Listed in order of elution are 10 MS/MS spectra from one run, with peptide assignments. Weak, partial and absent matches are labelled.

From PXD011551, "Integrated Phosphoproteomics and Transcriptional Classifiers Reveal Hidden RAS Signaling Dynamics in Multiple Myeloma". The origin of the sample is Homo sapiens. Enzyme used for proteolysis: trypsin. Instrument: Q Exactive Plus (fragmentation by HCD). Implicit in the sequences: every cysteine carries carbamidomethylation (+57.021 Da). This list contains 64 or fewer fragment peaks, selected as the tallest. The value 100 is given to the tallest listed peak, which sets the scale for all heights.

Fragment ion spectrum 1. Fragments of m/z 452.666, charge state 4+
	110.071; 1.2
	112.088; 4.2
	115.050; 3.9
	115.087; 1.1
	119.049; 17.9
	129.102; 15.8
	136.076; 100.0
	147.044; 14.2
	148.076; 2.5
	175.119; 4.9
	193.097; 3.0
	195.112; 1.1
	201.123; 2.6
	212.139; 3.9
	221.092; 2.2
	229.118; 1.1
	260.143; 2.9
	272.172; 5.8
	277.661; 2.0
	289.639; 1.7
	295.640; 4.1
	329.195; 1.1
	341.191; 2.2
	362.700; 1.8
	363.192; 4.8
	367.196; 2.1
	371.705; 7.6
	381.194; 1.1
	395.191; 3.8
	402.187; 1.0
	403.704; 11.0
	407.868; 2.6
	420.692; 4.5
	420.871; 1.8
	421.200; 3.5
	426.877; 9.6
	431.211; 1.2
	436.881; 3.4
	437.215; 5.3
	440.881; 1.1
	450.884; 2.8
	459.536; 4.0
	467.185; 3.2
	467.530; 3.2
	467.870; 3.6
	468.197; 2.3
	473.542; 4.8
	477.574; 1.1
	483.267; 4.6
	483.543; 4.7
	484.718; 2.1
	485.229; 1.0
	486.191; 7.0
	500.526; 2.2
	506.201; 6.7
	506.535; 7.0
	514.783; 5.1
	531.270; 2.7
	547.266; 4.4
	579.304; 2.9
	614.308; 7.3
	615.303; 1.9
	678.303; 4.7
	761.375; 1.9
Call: no reliable match

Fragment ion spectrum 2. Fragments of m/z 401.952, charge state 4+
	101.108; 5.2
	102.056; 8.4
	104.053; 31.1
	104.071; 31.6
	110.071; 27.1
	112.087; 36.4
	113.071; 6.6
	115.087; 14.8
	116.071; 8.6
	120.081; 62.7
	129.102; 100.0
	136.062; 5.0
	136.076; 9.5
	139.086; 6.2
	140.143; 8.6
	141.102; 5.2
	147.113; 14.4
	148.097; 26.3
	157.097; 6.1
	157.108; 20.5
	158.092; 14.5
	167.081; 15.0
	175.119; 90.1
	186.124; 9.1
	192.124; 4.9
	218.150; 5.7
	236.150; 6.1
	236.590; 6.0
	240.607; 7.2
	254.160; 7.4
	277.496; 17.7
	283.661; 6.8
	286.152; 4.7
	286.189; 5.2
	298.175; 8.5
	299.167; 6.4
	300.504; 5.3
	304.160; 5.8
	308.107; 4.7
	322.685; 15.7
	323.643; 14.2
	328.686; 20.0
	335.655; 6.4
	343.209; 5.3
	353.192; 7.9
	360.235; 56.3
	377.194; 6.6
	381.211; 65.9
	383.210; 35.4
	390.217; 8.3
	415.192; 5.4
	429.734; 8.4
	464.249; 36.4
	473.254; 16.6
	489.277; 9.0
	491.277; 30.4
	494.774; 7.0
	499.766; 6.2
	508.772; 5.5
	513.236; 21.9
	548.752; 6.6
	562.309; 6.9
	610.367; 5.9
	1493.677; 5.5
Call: RPAGGRPS[Phospho]PSAMGKR [85%]; else RPAGGRPSPS[Phospho]AMGKR [15%]
The site of the modification is ambiguous.
Assignments under the best match: y1+ 175.119, b8-H3PO4++ 381.211, y3+ 360.235, imm(R-NH3) 112.087, imm(M) 104.053, y4+ 491.277, b10-H2O++ 513.236, y1-H2O+ 157.108, b10-H3PO4++ 473.254, y1-NH3+ 158.092, b6++ 298.175, b9-H3PO4++ 429.734, b2+ 254.160, y5+ 562.309, b11-H2O++ 548.752, b2-H2O+ 236.150, b11-H3PO4++ 508.772, y3-NH3+ 343.209, imm(K) 101.108, y2-NH3+ 286.189

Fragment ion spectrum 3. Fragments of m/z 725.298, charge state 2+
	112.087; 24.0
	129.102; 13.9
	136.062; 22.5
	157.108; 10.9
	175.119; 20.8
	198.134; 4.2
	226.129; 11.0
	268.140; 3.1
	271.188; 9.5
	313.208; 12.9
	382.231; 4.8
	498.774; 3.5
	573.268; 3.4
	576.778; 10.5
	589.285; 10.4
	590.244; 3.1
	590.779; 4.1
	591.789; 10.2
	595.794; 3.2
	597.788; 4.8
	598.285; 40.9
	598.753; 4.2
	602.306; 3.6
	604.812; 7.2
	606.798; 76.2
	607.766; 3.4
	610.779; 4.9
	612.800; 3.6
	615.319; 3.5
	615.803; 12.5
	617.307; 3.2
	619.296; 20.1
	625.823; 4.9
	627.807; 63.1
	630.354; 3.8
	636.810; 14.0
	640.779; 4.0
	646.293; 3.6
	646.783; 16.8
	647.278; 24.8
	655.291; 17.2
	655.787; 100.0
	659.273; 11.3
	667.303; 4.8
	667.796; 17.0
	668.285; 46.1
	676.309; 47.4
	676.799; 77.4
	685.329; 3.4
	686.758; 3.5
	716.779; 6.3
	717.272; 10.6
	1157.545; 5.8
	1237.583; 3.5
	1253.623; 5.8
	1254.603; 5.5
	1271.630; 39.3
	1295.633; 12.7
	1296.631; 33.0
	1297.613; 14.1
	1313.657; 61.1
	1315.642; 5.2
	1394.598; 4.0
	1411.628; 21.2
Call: unidentified

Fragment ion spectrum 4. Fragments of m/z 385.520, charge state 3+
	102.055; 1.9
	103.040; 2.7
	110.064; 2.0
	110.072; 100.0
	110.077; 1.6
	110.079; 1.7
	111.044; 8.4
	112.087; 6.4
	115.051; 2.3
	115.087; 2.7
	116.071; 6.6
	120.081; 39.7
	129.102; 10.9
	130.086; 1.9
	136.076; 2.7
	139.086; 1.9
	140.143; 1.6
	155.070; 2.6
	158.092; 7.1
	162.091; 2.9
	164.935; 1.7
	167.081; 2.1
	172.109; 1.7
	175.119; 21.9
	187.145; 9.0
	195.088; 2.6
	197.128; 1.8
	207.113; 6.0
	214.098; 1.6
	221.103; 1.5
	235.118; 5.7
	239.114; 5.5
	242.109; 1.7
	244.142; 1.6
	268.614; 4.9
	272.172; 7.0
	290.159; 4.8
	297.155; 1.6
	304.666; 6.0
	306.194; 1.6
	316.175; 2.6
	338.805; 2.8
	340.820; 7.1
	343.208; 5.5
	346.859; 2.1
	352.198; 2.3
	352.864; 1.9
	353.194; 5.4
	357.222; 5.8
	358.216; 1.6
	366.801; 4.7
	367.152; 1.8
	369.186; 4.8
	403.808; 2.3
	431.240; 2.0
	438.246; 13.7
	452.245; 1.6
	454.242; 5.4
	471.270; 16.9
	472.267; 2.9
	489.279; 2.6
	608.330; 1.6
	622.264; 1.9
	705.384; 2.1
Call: unknown

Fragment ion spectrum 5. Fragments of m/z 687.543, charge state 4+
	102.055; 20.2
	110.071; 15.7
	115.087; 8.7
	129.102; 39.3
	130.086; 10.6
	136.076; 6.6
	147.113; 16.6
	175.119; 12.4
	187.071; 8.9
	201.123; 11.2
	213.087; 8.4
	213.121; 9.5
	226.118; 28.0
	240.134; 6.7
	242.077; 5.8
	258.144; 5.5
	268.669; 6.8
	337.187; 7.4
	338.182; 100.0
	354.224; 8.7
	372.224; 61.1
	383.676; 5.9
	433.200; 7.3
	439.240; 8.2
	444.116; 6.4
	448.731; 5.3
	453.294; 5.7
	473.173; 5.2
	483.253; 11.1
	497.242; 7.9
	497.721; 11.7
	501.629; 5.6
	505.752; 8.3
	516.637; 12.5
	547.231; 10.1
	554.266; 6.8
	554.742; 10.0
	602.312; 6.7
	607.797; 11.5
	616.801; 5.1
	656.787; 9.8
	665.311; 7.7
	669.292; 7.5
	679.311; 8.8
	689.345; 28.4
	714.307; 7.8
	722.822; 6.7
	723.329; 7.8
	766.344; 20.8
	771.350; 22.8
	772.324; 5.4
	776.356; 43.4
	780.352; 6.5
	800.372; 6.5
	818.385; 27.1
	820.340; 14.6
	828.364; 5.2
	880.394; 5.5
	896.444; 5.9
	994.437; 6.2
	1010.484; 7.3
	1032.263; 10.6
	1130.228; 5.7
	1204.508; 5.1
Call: unidentified

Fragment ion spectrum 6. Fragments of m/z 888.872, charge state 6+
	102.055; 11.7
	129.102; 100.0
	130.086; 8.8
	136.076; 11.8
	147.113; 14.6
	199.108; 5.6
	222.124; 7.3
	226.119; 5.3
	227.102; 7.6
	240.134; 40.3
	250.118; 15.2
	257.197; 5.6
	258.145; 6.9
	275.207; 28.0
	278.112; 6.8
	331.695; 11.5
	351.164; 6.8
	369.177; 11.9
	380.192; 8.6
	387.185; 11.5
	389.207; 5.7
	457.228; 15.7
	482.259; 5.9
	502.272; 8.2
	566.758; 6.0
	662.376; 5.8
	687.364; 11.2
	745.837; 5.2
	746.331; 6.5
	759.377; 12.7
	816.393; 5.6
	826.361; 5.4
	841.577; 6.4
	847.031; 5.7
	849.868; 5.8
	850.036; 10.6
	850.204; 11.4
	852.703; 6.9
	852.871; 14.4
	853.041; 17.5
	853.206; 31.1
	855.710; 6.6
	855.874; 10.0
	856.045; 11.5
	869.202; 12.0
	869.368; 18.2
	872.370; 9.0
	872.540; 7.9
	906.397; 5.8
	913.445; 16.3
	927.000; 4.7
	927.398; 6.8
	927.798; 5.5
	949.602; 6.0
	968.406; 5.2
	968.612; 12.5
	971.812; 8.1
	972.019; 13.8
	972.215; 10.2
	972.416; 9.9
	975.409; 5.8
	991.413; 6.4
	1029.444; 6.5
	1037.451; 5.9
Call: no peptide assigned

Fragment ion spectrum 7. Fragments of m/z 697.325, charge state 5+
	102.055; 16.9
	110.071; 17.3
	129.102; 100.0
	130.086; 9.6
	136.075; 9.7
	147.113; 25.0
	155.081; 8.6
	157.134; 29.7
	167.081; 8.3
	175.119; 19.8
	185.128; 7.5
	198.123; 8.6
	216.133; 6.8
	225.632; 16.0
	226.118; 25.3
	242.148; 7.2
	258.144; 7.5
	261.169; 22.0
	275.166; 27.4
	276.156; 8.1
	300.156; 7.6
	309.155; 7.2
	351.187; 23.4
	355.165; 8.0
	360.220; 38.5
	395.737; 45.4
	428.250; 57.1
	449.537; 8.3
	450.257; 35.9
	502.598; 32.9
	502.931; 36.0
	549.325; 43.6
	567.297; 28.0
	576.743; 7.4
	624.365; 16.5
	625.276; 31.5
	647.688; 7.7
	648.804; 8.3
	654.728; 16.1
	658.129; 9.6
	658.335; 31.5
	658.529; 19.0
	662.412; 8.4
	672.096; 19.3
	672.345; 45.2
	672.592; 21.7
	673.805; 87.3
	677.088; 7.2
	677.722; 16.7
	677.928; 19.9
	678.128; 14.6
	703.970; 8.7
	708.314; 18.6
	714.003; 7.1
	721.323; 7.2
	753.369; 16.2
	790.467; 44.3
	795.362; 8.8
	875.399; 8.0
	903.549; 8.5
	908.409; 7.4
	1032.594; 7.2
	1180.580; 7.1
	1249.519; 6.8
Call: unassigned

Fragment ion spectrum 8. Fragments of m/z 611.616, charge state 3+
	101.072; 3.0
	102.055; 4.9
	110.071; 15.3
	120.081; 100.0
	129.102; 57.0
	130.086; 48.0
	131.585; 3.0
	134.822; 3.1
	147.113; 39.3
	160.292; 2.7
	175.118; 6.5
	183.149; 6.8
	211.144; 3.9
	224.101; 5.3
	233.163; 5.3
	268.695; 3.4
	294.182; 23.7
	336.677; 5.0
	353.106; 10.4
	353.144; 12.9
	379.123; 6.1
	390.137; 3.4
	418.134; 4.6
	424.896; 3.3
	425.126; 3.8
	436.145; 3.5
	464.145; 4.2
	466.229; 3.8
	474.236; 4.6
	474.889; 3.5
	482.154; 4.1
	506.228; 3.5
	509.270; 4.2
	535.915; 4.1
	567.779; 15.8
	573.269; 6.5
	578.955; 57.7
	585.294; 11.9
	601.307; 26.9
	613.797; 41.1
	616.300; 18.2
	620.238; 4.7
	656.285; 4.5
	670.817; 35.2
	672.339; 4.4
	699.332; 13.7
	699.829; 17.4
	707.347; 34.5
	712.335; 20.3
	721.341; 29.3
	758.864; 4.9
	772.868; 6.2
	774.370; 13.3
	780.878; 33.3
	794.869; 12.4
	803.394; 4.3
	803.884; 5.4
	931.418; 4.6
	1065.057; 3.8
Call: unassigned

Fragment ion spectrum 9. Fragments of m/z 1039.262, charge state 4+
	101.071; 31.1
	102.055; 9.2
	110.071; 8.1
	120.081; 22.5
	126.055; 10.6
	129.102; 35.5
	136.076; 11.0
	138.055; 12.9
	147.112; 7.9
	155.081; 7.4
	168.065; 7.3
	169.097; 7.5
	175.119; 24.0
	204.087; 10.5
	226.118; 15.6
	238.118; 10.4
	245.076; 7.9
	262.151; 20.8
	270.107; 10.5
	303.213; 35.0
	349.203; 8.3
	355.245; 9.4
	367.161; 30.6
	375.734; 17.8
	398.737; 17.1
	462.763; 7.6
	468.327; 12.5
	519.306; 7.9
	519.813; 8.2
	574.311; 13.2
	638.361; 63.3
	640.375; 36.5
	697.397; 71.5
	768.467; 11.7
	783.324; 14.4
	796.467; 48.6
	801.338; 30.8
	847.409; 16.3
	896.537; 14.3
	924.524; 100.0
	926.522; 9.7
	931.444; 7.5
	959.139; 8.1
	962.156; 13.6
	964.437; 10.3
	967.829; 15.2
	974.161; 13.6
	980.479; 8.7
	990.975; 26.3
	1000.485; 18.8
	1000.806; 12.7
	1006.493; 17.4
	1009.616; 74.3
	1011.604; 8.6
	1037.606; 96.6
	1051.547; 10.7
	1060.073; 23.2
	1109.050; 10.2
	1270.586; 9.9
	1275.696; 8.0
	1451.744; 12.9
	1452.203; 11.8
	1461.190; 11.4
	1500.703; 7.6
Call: no confident match

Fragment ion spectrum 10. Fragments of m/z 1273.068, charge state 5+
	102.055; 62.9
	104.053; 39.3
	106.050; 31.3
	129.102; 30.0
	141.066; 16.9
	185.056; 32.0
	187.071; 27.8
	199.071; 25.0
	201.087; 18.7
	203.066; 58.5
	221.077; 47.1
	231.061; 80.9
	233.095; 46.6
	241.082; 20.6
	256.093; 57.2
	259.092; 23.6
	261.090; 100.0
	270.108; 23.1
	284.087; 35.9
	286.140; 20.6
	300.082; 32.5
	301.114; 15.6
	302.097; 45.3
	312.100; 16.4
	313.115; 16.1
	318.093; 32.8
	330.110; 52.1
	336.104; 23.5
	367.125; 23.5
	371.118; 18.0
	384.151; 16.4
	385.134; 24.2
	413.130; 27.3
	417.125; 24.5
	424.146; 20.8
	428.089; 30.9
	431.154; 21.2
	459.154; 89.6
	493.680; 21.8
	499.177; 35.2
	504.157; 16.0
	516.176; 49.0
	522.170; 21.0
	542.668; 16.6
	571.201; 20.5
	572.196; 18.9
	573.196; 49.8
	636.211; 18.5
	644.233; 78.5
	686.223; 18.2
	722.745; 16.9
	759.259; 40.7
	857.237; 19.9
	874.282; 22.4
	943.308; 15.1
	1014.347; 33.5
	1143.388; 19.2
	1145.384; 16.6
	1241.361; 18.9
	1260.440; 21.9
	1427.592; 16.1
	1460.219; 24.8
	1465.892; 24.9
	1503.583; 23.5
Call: no peptide assigned